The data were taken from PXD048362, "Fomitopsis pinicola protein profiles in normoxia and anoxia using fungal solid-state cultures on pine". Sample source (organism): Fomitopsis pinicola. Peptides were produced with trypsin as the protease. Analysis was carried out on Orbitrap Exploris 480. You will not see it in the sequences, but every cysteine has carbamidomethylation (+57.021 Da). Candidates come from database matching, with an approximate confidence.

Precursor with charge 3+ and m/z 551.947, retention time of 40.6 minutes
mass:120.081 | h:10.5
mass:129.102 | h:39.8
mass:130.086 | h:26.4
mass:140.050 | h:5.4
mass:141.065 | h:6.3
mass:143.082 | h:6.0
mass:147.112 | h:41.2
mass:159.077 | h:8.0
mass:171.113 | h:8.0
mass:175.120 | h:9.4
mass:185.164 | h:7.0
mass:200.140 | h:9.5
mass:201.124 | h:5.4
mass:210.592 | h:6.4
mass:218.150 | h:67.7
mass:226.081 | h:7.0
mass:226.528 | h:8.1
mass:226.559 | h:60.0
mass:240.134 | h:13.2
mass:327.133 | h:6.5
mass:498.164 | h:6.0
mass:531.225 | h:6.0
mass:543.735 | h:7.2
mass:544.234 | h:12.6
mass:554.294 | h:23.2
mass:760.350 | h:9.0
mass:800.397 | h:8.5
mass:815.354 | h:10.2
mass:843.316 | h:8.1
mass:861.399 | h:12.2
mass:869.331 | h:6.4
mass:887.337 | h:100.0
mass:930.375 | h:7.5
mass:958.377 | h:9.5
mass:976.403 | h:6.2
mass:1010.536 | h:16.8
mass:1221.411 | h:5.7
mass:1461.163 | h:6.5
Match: GTVASMPPIINSDHSK (confidence 0.90)
Calculated monoisotopic mass: 1652.8192 Da | Intensity explained: 30% | Bonds covered: 5 of 15 | Residues the ladder does not order: G1-T2, V3-M6, P8-I9, I10-S15
Peak assignments:
129.10 y1-H2O
130.09 y1-NH3
141.07 b2-H2O
147.11 y1
159.08 b2
240.13 b3-H2O
554.29 y10++
800.40 y7
1010.54 y9